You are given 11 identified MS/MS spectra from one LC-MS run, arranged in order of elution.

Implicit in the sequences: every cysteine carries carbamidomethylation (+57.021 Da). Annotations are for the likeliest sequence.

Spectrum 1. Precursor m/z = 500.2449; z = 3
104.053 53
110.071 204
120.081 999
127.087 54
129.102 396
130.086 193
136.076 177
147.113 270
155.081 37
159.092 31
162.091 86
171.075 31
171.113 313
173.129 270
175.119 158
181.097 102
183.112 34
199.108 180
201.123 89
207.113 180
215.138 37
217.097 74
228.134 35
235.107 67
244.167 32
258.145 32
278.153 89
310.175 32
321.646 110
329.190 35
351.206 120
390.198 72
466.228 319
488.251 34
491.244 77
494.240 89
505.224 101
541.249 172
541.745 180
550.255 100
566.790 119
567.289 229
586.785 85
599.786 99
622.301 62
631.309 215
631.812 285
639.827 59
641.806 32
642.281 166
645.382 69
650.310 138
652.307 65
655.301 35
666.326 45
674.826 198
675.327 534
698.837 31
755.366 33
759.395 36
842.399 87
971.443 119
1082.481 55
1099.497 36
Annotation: 110.071 -> H immonium; 129.102 -> y1-H2O; 130.086 -> y1-NH3; 147.113 -> y1; 171.113 -> a2; 181.097 -> b2-H2O; 199.108 -> b2; 258.145 -> y2-H2O; 321.646 -> y5++; 390.198 -> y3; 466.228 -> y12+++; 488.251 -> b9-H2O++; 494.240 -> precursor-NH3+++; 505.224 -> y4; 541.249 -> y9-H2O++; 541.745 -> y9-NH3++; 550.255 -> y9++; 599.786 -> y10++; 642.281 -> y5; 650.310 -> y11++; 698.837 -> y12++; 755.366 -> y6; 842.399 -> y7; 971.443 -> y8; 1082.481 -> y9-NH3; 1099.497 -> y9
Best candidate: TPTVQESLHDNEK at M+1 (0.99)
Theoretical neutral mass: 1496.7107 Da; Backbone bonds with an ion: 11 of 12; Organism: Nematostella vectensis; Residues whose order the peaks leave open: N11-E12

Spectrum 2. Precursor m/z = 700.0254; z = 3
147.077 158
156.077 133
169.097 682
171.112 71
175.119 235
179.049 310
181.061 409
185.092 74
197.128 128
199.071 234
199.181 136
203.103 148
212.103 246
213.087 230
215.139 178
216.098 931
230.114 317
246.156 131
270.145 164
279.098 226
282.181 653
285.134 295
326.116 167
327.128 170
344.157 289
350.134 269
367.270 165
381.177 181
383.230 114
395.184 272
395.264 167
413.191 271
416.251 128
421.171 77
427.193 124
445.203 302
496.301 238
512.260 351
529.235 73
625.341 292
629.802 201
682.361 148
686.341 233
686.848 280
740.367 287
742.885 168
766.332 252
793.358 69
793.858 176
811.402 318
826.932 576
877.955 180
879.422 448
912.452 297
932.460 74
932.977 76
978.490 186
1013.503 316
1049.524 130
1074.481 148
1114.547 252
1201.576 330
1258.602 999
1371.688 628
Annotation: 169.097 -> int(PA); 171.112 -> int(IG); 175.119 -> y1; 185.092 -> int(TT-H2O); 199.071 -> b2-NH3; 203.103 -> int(TT); 212.103 -> int(QT-H2O); 216.098 -> b2; 230.114 -> int(QT); 246.156 -> y2; 270.145 -> int(TPA); 282.181 -> int(PAI); 327.128 -> b3-NH3; 344.157 -> b3; 383.230 -> int(TPAI); 395.264 -> int(PAII); 427.193 -> b4-H2O; 445.203 -> b4; 496.301 -> y4; 625.341 -> y5; 629.802 -> y12++; 686.341 -> y13++; 686.848 -> y13++ iso1; 740.367 -> y6; 742.885 -> y14++; 811.402 -> y7; 826.932 -> y16++; 912.452 -> y8; 932.977 -> y18-NH3++; 1013.503 -> y9; 1114.547 -> y10; 1201.576 -> y11; 1258.602 -> y12; 1371.688 -> y13
Best candidate: SQQTPAIIGSTTTADEHLAR at M+1 (0.99)
Theoretical neutral mass: 2096.0498 Da; Backbone bonds with an ion: 16 of 19; Organism: Nematostella vectensis; Residues whose order the peaks leave open: S1-Q2, P5-A6, H17-L18

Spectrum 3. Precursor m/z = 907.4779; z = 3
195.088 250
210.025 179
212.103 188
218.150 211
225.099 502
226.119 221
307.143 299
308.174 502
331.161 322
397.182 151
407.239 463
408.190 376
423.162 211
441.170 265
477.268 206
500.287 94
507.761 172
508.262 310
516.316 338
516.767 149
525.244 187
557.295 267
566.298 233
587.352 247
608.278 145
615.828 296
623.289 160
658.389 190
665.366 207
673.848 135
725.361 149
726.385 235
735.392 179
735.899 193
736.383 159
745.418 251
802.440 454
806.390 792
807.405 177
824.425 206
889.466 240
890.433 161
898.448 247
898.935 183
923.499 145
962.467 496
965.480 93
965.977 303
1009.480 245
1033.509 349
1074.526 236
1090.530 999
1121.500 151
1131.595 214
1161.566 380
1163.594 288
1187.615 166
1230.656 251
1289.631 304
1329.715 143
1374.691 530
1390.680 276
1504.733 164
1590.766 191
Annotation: 195.088 -> b2; 218.150 -> y2; 308.174 -> b3; 397.182 -> int(PGQN); 407.239 -> b4; 507.761 -> b10-H2O++; 508.262 -> b10-H2O++ iso1; 516.316 -> y5; 516.767 -> b10++; 525.244 -> int(PGQNQ); 557.295 -> b11-H2O++; 566.298 -> b11++; 587.352 -> y6; 615.828 -> b12++; 658.389 -> y7; 665.366 -> b13++; 735.392 -> b15-H2O++; 735.899 -> b15-H2O++ iso1; 745.418 -> y8; 802.440 -> y9; 962.467 -> y10; 1033.509 -> y11; 1090.530 -> y12; 1131.595 -> b11; 1161.566 -> y13; 1230.656 -> b12; 1289.631 -> y15; 1329.715 -> b13; 1390.680 -> y16
Best candidate: GHIVPGQNQTVVVTGAAGACGSAAGQIAK at M+1 (0.90)
Theoretical neutral mass: 2718.3871 Da; Backbone bonds with an ion: 18 of 28; Organism: Nematostella vectensis; Residues whose order the peaks leave open: G1-H2, P5-T10, G15-A16, G25-I27, A28-K29

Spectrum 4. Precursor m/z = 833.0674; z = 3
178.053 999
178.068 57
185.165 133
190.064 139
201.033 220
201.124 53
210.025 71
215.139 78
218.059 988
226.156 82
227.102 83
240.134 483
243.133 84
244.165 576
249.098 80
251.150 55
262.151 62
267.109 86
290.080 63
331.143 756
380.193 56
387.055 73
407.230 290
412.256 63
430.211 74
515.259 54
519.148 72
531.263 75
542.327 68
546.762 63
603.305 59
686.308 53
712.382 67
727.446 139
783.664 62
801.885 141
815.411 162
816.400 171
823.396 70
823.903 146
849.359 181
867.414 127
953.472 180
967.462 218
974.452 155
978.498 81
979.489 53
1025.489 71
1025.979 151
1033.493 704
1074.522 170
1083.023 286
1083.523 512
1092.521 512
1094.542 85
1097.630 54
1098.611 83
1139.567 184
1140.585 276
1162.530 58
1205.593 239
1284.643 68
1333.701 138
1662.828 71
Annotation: 190.064 -> a2; 215.139 -> int(TI); 218.059 -> b2; 226.156 -> y2-H2O; 227.102 -> int(PE); 244.165 -> y2; 331.143 -> b3; 407.230 -> y3; 430.211 -> b4; 519.148 -> int(CNED); 546.762 -> y9++; 603.305 -> y10++; 953.472 -> y16++; 1033.493 -> y17++; 1083.023 -> y18++; 1083.523 -> y18++ iso1; 1092.521 -> y9; 1139.567 -> y19++; 1205.593 -> y10; 1333.701 -> y11
Best candidate: GCLVCNEDTIKLPEKESDYPK at M+2 (0.99)
Theoretical neutral mass: 2494.1720 Da; Backbone bonds with an ion: 9 of 20; Organism: Nematostella vectensis; Residues whose order the peaks leave open: G1-C2, N6-I10, P13-D18, P20-K21

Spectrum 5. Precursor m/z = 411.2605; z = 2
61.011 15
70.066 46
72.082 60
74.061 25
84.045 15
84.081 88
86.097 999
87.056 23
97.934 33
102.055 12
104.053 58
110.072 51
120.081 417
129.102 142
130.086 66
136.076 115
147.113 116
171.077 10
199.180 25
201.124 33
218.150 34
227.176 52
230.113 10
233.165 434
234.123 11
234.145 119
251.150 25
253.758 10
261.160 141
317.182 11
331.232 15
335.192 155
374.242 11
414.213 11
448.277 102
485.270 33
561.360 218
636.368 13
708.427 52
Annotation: 74.061 -> T immonium; 84.081 -> K-NH3 immonium; 86.097 -> L/I immonium; 120.081 -> F immonium; 129.102 -> y1-H2O; 130.086 -> y1-NH3; 147.113 -> y1; 199.180 -> int(IL-CO); 227.176 -> int(IL); 233.165 -> a2; 234.145 -> y2; 261.160 -> b2; 317.182 -> y3-H2O; 335.192 -> y3; 374.242 -> b3; 448.277 -> y4; 561.360 -> y5; 708.427 -> y6
Best candidate: LFILTSK (0.98)
Theoretical neutral mass: 820.5058 Da; Backbone bonds with an ion: 6 of 6; Organism: Nematostella vectensis; Residues whose order the peaks leave open: none

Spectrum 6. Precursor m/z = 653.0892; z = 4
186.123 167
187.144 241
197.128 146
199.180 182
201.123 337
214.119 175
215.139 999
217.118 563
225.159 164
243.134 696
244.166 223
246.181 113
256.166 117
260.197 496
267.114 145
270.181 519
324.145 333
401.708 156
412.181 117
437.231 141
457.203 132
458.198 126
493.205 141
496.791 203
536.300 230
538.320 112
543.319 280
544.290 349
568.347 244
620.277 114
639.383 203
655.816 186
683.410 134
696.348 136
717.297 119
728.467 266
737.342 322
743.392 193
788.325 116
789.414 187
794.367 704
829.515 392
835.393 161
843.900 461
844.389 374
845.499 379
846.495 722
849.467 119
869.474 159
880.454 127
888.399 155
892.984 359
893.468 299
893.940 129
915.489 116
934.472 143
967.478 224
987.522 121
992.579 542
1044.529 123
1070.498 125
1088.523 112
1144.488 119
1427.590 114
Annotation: 215.139 -> a2; 243.134 -> b2; 246.181 -> y2; 496.791 -> y9++; 728.467 -> y7; 789.414 -> y21+++; 829.515 -> y8; 888.399 -> b7; 992.579 -> y9
Best candidate: LEMYVHDIQEGTTVYTGKPTVVK at M+1 (0.90)
Theoretical neutral mass: 2607.3254 Da; Backbone bonds with an ion: 6 of 22; Organism: Nematostella vectensis; Residues whose order the peaks leave open: L1-E2, M3-D7, I8-V14, G17-V21, V22-K23

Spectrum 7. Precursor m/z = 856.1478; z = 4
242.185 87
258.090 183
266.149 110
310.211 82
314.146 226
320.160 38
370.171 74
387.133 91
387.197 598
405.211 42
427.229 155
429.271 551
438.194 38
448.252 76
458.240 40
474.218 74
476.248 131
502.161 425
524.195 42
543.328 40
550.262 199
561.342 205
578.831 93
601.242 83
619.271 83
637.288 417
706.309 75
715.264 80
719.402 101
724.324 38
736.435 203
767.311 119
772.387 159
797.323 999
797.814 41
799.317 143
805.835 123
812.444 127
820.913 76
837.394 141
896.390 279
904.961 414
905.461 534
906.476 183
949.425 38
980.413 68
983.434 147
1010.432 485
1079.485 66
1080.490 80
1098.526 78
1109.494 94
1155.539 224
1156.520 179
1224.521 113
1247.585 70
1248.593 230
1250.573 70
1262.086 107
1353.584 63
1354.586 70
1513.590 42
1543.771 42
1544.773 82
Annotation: 242.185 -> b2; 258.090 -> int(PC); 266.149 -> int(PAP); 320.160 -> int(TFA); 370.171 -> y3-NH3; 387.133 -> int(PCE); 387.197 -> y3; 448.252 -> int(KTFA); 502.161 -> int(PCED); 543.328 -> b5-H2O; 550.262 -> y4; 561.342 -> b5; 637.288 -> y5; 715.264 -> int(PCEDVN); 772.387 -> b13++; 797.323 -> y6; 805.835 -> y13++; 820.913 -> b14++; 896.390 -> y7; 904.961 -> b16++; 905.461 -> b16++ iso1; 1010.432 -> y8; 1109.494 -> y9; 1155.539 -> b20++; 1224.521 -> y10; 1247.585 -> b10; 1248.593 -> b10 iso1; 1262.086 -> b22++; 1353.584 -> y11; 1354.586 -> y11 iso1; 1513.590 -> y12; 1543.771 -> b13; 1544.773 -> b13 iso1
Best candidate: IKTFAPWQCDKPAPPAPCEDVNVCSYPDR at M+3 (0.99)
Theoretical neutral mass: 3417.5581 Da; Backbone bonds with an ion: 16 of 28; Organism: Nematostella vectensis; Residues whose order the peaks leave open: I1-K2, T3-A5, P6-D10, K11-A13, P15-A16, P27-R29

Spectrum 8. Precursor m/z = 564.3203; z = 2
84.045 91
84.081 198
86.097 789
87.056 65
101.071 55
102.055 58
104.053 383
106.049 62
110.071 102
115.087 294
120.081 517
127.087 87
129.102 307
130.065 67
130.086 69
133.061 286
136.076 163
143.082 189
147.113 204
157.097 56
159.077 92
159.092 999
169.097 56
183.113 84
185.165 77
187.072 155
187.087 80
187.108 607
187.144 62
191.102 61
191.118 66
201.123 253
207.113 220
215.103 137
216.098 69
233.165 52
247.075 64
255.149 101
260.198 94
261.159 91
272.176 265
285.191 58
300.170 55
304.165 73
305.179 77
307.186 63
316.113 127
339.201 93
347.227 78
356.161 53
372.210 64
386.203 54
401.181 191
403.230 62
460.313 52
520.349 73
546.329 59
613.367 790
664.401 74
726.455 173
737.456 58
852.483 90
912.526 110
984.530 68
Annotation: 84.045 -> Q-NH3 immonium; 84.081 -> K-NH3 immonium; 86.097 -> L/I immonium; 101.071 -> Q immonium; 129.102 -> y1-H2O; 130.086 -> y1-NH3; 147.113 -> y1; 159.092 -> W immonium; 187.108 -> a2; 201.123 -> y2-NH3; 215.103 -> b2; 272.176 -> int(WL-CO); 300.170 -> int(WL); 307.186 -> y6++; 339.201 -> int(PLQ); 386.203 -> y4-NH3; 401.181 -> b3; 403.230 -> y4; 613.367 -> y6; 726.455 -> y7; 912.526 -> y8
Best candidate: DVWLPLQGAK at M+1 (0.99)
Theoretical neutral mass: 1125.6182 Da; Backbone bonds with an ion: 5 of 9; Organism: Nematostella vectensis; Residues whose order the peaks leave open: D1-V2, P5-L6, Q7-A9

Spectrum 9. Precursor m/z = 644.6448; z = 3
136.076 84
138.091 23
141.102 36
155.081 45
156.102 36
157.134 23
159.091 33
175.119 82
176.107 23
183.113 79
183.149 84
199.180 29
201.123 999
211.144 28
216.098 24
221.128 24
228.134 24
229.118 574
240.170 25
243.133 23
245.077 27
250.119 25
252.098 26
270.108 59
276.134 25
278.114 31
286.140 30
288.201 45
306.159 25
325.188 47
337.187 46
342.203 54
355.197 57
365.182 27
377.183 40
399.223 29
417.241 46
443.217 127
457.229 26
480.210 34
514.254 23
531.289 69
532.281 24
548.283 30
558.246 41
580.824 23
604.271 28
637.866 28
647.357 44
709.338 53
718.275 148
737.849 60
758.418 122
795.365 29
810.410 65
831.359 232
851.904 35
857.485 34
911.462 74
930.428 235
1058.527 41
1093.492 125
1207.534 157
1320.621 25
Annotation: 136.076 -> Y immonium; 155.081 -> int(GP); 175.119 -> y1; 183.149 -> int(PI-CO); 201.123 -> a2; 211.144 -> int(PI); 228.134 -> int(IN); 229.118 -> b2; 250.119 -> int(NY-CO); 270.108 -> int(DGP); 278.114 -> int(NY); 286.140 -> int(LDG); 306.159 -> y2; 325.188 -> int(PIN); 342.203 -> b3; 377.183 -> int(NYV); 399.223 -> int(LLDG); 443.217 -> y3; 457.229 -> b4; 514.254 -> b5; 558.246 -> y4; 604.271 -> y9++; 709.338 -> y11++; 718.275 -> y5; 737.849 -> y12++; 795.365 -> y13++; 831.359 -> y6; 851.904 -> y14++; 930.428 -> y7; 1093.492 -> y8; 1207.534 -> y9; 1320.621 -> y10
Best candidate: DLLDGPINYVICDHMR at M+1 (0.99)
Theoretical neutral mass: 1929.9077 Da; Backbone bonds with an ion: 14 of 15; Residues whose order the peaks leave open: D1-L2

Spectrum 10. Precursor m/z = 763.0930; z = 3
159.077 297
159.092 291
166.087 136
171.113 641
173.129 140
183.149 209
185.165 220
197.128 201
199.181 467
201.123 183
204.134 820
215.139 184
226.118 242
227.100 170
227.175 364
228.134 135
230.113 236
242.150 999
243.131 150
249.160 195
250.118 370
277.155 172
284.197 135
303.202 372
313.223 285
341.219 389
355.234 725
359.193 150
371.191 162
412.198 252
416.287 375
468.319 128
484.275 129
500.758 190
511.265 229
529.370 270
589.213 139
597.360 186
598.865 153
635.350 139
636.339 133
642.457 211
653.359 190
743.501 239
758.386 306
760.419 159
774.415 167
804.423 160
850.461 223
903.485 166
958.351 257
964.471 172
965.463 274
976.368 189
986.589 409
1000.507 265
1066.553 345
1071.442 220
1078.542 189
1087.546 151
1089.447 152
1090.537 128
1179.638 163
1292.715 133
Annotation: 199.181 -> a2; 204.134 -> y2; 227.175 -> b2; 303.202 -> y3; 355.234 -> b3; 371.191 -> int(QLE); 416.287 -> y4; 468.319 -> b4; 484.275 -> int(IQLE); 529.370 -> y5; 597.360 -> b5; 598.865 -> y11++; 642.457 -> y6; 743.501 -> y7; 760.419 -> b6; 986.589 -> y9; 1090.537 -> b10
Best candidate: IIQLEYTGDGPIDQTLLLVGK at M+1 (0.99)
Theoretical neutral mass: 2285.2519 Da; Backbone bonds with an ion: 13 of 20; Organism: Nematostella vectensis; Residues whose order the peaks leave open: T7-G10, P11-I12, D13-Q14, G20-K21

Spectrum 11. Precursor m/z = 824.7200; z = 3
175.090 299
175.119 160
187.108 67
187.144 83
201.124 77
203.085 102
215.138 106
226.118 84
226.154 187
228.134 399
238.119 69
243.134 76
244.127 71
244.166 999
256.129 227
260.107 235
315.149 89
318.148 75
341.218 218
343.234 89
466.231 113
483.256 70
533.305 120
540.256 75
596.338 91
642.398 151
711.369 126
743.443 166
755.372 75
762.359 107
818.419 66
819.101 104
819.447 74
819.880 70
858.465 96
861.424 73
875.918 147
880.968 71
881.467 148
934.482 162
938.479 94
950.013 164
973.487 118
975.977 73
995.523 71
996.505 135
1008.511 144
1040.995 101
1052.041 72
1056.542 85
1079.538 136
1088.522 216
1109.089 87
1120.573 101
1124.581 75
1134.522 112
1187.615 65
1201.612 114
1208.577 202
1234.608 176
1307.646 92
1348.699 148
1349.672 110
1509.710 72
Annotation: 175.090 -> a2; 175.119 -> y1; 203.085 -> b2; 260.107 -> b3; 642.398 -> y5; 743.443 -> y6; 858.465 -> y7; 875.918 -> y14++; 973.487 -> y8; 975.977 -> y16++; 1088.522 -> y9; 1134.522 -> y19++; 1201.612 -> y10; 1348.699 -> y11
Best candidate: AMGMESILECFLDDDTPELKR at M+2 (0.99)
Theoretical neutral mass: 2469.1226 Da; Backbone bonds with an ion: 12 of 20; Organism: Nematostella vectensis; Residues whose order the peaks leave open: A1-M2, M4-E5, S6-I7, L8-C10, P17-K20

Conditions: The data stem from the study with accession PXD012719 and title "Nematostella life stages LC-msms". Sampled organism(s): Nematostella vectensis. Digestion enzyme: trypsin. Instrument: Q Exactive; fragmentation: HCD.